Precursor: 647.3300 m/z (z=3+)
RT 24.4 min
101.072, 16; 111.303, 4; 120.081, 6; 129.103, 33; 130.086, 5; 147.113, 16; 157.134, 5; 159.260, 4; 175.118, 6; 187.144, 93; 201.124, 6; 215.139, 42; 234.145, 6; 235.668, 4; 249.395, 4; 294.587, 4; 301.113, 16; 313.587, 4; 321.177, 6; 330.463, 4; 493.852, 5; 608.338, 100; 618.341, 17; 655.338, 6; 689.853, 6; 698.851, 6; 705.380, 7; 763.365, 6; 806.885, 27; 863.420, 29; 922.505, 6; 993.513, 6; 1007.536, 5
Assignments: y1 at 147.11, y2 at 234.15, y3 at 321.18, y6 at 618.34, y7 at 705.38, y10 at 1007.54, y13++ at 655.34, y14++ at 698.85, y15++ at 763.37, y16++ at 806.89, y17++ at 863.42, b2 at 215.14, y1-H2O at 129.10, y1-NH3 at 130.09, y14-H2O++ at 689.85, a2 at 187.14, internal-LS at 201.12, immonium Q at 101.07
Best match: TLLSESSSQSSKSPSLSSK (0.99)
Elemental formula: C79H138N22O34
Theoretical neutral mass: 1938.9746 Da
Mass error: -3.3 ppm
Matched intensity: 65%
Bond coverage: 11 of 18
Protein's organism: Homo sapiens
Stretches of unproven order: T1-L2, S7-Q9, S10-K12, P14-L16

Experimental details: This sample is of Homo sapiens origin. The sample: material: peripheral blood mononuclear cells; treatment: inflammatory stimulation plus dexamethasone; extract: cytoplasmic proteins. The proteins were cleaved with trypsin. Fragmentation used: HCD.